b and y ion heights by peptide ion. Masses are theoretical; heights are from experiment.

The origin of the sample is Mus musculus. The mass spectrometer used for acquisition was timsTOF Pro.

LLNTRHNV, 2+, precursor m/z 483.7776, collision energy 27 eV
740.3798:100.0 [y(6)]
525.2892:63.8 [y(4)]
341.2183:62.2 [b(3)]
849.4689:49.6 [b(7)]
853.4639:48.0 [y(7)]
735.4260:39.4 [b(6)]
626.3369:34.6 [y(5)]
369.1881:29.1 [y(3)]
598.3671:27.6 [b(5)]

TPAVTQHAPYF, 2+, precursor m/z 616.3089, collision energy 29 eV
806.4155:100.0 [b(8)]
329.1496:92.6 [y(2)]
497.2395:77.9 [y(4)]
1066.5316:75.0 [b(10)]
426.2024:72.1 [y(3)]
598.3195:66.2 [b(6)]
634.2984:50.0 [y(5)]
863.4046:50.0 [y(7)]
1033.5101:47.1 [y(9)]
962.4730:30.9 [y(8)]
762.3569:14.7 [y(6)]

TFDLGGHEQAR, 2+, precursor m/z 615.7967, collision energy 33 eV
503.2572:100.0 [y(4)]
982.4701:94.8 [y(9)]
754.3591:93.9 [y(7)]
697.3376:73.0 [y(6)]
985.4374:66.1 [b(9)]
867.4431:64.4 [y(8)]
640.3162:61.7 [y(5)]
364.1503:60.0 [b(3)]
374.2146:46.1 [y(3)]
591.2773:44.3 [b(6)]
728.3362:39.1 [b(7)]
1056.4745:15.6 [b(10)]

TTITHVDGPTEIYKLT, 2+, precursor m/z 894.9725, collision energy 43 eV
524.3079:100.0 [y(4)]
768.3887:86.2 [b(7)]
554.2933:83.7 [b(5)]
653.3617:78.8 [b(6)]
361.2445:42.5 [y(3)]
637.3920:31.2 [y(5)]
825.4101:30.0 [b(8)]

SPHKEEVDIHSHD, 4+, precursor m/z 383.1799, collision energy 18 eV
304.6430:100.0 [y(5)(2+)]
708.3311:87.5 [b(6)]
411.6907:86.5 [y(7)(2+)]
922.4265:86.5 [b(8)]
461.7169:76.0 [b(8)(2+)]
354.6692:63.5 [b(6)(2+)]
358.1357:62.5 [y(3)]
518.2589:60.6 [b(9)(2+)]
476.2120:52.9 [y(8)(2+)]
604.7808:51.9 [y(10)(2+)]
362.1565:51.0 [y(6)(2+)]
495.1946:50.0 [y(4)]
723.3057:42.3 [y(6)]
540.7333:30.8 [y(9)(2+)]
608.2787:21.2 [y(5)]

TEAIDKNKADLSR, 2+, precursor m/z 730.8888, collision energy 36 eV
302.1347:100.0 [b(3)]
415.2187:56.5 [b(4)]
561.2991:55.7 [y(5)]
375.2350:53.0 [y(3)]
530.2457:53.0 [b(5)]
689.3940:53.0 [y(6)]
803.4370:50.4 [y(7)]
772.3835:48.7 [b(7)]
490.2620:35.6 [y(4)]
1046.5588:35.6 [y(9)]
931.5320:33.0 [y(8)]
1086.5426:31.3 [b(10)]
971.5156:26.1 [b(9)]

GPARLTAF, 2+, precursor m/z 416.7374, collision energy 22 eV
667.3886:100.0 [b(7)]
596.3515:52.1 [b(6)]
678.3933:45.6 [y(6)]
382.2197:25.2 [b(4)]
495.3038:20.4 [b(5)]
607.3562:19.7 [y(5)]
775.4461:15.3 [y(7)]
338.1711:9.5 [y(3)]

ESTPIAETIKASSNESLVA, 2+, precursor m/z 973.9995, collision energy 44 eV
728.3461:100.0 [b(7)]
599.3035:90.1 [b(6)]
806.3890:65.9 [y(8)]
632.3250:62.6 [y(6)]
518.2820:58.3 [y(5)]
942.4778:51.7 [b(9)]
528.2664:47.2 [b(5)]
1005.5211:46.1 [y(10)]
719.3570:26.4 [y(7)]
829.3938:11.0 [b(8)]

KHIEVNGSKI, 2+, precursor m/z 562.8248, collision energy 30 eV
859.4883:100.0 [y(8)]
746.4043:83.4 [y(7)]
617.3617:57.7 [y(6)]
379.2452:31.0 [b(3)]
996.5472:24.9 [y(9)]
518.2933:23.1 [y(5)]
607.3562:21.8 [b(5)]
508.2878:13.1 [b(4)]

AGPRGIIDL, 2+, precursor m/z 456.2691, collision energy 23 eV
780.4363:100.0 [b(8)]
439.2412:87.4 [b(5)]
665.4093:83.8 [b(7)]
552.3253:73.9 [b(6)]
686.4196:72.1 [y(6)]
783.4723:56.7 [y(7)]
840.4938:27.0 [y(8)]

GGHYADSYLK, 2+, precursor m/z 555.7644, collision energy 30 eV
696.3563:100.0 [y(6)]
859.4196:93.2 [y(7)]
486.2096:76.7 [b(5)]
851.3318:66.0 [b(8)]
688.2686:63.1 [b(7)]
415.1725:55.3 [b(4)]
601.2365:55.3 [b(6)]
510.2922:44.7 [y(4)]
625.3192:39.8 [y(5)]
964.4159:19.4 [b(9)]

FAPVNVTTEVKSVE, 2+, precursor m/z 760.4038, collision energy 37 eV
892.4622:100.0 [y(8)]
791.4146:76.7 [y(7)]
529.2769:73.8 [b(5)]
628.3453:66.0 [b(6)]
991.5306:66.0 [y(9)]
561.3243:59.2 [y(5)]
830.4407:52.4 [b(8)]
415.2340:51.5 [b(4)]
690.3668:51.5 [y(6)]
462.2558:42.7 [y(4)]
729.3930:37.9 [b(7)]
1058.5516:34.0 [b(10)]
959.4833:31.1 [b(9)]
316.1656:9.7 [b(3)]